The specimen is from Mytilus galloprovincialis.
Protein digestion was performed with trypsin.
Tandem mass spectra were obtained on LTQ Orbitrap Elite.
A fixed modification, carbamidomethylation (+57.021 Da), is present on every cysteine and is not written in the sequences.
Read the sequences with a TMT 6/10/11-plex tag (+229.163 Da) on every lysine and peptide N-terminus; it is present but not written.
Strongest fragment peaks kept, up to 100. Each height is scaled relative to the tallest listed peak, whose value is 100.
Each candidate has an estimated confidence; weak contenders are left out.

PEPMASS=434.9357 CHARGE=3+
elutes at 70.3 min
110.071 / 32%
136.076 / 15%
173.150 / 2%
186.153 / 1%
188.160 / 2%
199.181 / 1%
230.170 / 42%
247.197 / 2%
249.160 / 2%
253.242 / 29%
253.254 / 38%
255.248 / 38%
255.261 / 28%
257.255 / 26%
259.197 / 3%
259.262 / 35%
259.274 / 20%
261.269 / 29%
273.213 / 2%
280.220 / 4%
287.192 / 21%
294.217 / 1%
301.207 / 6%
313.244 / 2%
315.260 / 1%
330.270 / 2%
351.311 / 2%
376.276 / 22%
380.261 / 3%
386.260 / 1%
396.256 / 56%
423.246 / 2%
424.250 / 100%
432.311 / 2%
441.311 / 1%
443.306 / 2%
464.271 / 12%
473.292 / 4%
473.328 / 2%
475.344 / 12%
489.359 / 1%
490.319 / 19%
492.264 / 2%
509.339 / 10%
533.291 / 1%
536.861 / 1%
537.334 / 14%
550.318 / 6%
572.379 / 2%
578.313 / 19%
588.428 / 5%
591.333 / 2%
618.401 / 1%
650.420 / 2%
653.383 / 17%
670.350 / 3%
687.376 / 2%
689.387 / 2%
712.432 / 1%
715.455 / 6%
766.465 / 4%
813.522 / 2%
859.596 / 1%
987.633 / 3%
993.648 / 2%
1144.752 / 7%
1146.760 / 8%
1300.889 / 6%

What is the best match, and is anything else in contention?
GHILYNK (99%)

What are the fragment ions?
mz,ion
110.071,imm. H
136.076,imm. Y
230.170,intact tag
259.197,a1
287.192,b1
376.276,y1
396.256,a2
424.250,b2
464.271,b6²⁺
473.292,y2-NH3
490.319,y2
509.339,a3
537.334,b3
650.420,b4
653.383,y3
766.465,y4

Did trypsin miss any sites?
Missed cleavages: none.

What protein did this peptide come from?
p24 family protein delta-1 (MGAL_10B083704, A0A8B6EG22), residues 66 to 72.

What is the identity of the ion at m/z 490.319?
That's y2 at m/z 490.319, in other words the last 2 residues (NK), charge 1+.